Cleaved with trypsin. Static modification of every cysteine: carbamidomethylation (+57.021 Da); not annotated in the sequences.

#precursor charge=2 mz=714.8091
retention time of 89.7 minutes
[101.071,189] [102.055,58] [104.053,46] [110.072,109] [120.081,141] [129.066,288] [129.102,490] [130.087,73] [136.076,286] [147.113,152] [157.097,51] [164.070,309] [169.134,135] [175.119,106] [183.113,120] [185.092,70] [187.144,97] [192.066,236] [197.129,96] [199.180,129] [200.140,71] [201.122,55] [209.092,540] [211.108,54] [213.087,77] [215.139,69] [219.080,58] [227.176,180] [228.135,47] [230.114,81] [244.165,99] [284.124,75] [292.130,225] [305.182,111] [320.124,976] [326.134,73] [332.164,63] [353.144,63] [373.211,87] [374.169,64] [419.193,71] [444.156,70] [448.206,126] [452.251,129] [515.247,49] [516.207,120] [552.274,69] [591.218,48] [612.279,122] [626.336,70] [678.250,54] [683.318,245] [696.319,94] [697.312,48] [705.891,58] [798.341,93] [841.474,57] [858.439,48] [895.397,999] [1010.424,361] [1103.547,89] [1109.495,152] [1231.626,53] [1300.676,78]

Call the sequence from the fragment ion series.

The precursor, m/z 714.8091 with charge state 2+, has neutral mass 1427.604 Da.

In the y series, reading runs from the C-terminus and begins at water plus a proton (19.018):
y1 147.113: +128.095 = K
y3 305.182: +158.069 = tentatively A + S, or G + T, order unknown
y4 452.251: +147.069 = F
y5 612.279: +160.028 = C(+57.02)
y6 683.318: +71.039 = A
y7 798.341: +115.023 = D
y8 895.397: +97.056 = P
y9 1010.424: +115.027 = D
y10 1109.495: +99.071 = V
The last y ion falls 319.12 short of MH+, which corresponds to a gap, not read here

The b-ion series, read from the N-terminus, with a start of 1.007 (one proton):
b1 192.066: +191.059 = Y with the terminal +27.99
b2 320.124: +128.058 = Q
b3 419.193: +99.069 = V

These steps get as far as (fo)-YQVDPDACF[gap 158.069]K, leaving the gaps open.

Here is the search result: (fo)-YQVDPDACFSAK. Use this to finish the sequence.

158.069 = SA (calculated 158.069)
Whole peptide: calculated 1427.603 Da, measured 1427.604.

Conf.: good
Labelled peaks: 101.071 [imm(Q)] | 120.081 [imm(F)] | 129.102 [y1-H2O] | 130.087 [y1-NH3] | 136.076 [imm(Y)] | 147.113 [y1] | 164.070 [a1] | 185.092 [internal-DP-CO] | 192.066 [b1] | 200.140 [y2-H2O] | 201.122 [y2-NH3] | 213.087 [internal-DP] | 228.135 [internal-QV] | 284.124 [internal-PDA] | 292.130 [a2] | 305.182 [y3] | 320.124 [b2] | 419.193 [b3] | 444.156 [internal-PDAC] | 448.206 [y8^2+] | 452.251 [y4] | 516.207 [b4-H2O] | 612.279 [y5] | 678.250 [internal-PDACFS] | 683.318 [y6] | 798.341 [y7] | 895.397 [y8] | 1010.424 [y9] | 1109.495 [y10]